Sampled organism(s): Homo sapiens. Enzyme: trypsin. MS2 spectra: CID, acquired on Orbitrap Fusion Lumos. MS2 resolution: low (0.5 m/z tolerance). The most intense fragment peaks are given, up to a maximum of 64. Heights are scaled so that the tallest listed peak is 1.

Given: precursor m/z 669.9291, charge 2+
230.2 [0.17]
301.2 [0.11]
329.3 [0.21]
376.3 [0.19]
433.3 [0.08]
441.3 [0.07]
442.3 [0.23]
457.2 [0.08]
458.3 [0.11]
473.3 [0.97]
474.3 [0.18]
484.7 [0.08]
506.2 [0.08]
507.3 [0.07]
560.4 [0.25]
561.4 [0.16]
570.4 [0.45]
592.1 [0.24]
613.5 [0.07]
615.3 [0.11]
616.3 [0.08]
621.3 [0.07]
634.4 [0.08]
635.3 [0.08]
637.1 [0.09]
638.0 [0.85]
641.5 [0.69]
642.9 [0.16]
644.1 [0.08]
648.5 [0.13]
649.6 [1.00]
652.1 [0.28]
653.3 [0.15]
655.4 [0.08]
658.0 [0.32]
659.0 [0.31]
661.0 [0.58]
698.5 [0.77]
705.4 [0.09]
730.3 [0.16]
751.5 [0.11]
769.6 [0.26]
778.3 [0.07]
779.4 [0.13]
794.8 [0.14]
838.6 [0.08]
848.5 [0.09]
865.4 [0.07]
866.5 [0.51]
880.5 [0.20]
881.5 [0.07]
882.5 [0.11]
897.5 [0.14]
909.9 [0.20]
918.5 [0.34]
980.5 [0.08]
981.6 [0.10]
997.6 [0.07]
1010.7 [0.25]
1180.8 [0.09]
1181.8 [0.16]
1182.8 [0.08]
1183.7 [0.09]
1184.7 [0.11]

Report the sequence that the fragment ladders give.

The neutral mass is 1337.844 Da for the 2+ precursor at m/z 669.9291.

Reading from the C-terminal end, the y series starts at water plus a proton (19.018):
y1 376.3: +357.3 = K(+229.16)
y2 473.3: +97.0 = P
y4 698.5: +225.2 = a gap consistent with P + Q
y5 769.6: +71.1 = A
y6 897.5: +127.9 = Q
y7 1010.7: +113.2 = L/I
Step from the final y ion to the whole peptide (MH+): 328.2 = V with the terminal +229.16

Beginning at a proton (1.007), read the b ions from the N-terminus:
b1 329.3: +328.3 = V with the terminal +229.16
b2 442.3: +113.0 = L/I
b3 570.4: +128.1 = Q
b4 641.5: +71.1 = A
b6 866.5: +225.0 = a gap consistent with P + Q
Beyond the last b ion, up to the whole peptide (MH+, less water): 454.3 = a gap consistent with K(+229.16) + P

These steps get as far as (tmt)-VLQA[225.0]PK(tmt), leaving the gaps open. I and L are not distinguished.

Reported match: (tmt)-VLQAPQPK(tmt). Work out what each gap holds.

225.0: PQ, 225.111 by calculation
Peptide mass: 1337.844 Da (calculated).

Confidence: 99%
Assigned peaks: 473.3: y2 | 698.5: y4 | 641.5: b4 | 661.0: p-H2O++ | 866.5: b6 | 570.4: b3 | 769.6: y5 | 1010.7: y7 | 442.3: b2 | 329.3: b1 | 880.5: y6-NH3 | 376.3: y1 | 474.3: y2 M+1 | 897.5: y6 | 301.2: a1 | 751.5: y5-H2O | 848.5: b6-H2O | 838.6: a6 | 613.5: a4 | 881.5: y6-NH3 M+1